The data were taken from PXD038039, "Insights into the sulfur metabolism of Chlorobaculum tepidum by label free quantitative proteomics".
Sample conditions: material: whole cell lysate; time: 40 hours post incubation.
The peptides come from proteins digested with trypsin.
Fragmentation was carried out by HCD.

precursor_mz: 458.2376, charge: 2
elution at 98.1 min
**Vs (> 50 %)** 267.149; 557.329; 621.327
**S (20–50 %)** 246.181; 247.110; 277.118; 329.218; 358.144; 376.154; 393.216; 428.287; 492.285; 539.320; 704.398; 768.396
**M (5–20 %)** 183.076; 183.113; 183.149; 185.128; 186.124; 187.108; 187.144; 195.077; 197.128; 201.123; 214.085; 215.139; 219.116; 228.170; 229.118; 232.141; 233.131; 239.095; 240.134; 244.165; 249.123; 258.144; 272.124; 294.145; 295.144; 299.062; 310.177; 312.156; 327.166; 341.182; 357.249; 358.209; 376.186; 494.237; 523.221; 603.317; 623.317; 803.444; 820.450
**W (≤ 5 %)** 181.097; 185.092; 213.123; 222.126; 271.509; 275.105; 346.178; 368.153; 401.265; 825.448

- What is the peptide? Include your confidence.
  * FFEVM(ox)VK | secure, 99%

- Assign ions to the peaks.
  y2	246.181
y3	393.216
y4	492.285
y5	621.327
y6	768.396
b2	295.144
y2-H2O	228.170
y3-CH4SO	329.218
y3-NH3	376.186
y4-CH4SO	428.287
y5-CH4SO	557.329
y5-H2O	603.317
y6-CH4SO	704.398
a2	267.149
internal VM(ox)V	346.178
internal EVM(ox)-H2O	358.144
internal EVM(ox)	376.154
internal FEVM(ox)	523.221

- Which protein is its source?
  Hydrogenase/sulfur reductase, alpha subunit (hydA, Q8KB95), residues 43 to 49.

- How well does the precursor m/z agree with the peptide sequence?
  The theoretical m/z is 458.2359, which gives an error of +3.8 ppm.

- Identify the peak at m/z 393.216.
  It is y3 at m/z 393.216: the last 3 residues (MVK), charge 1+.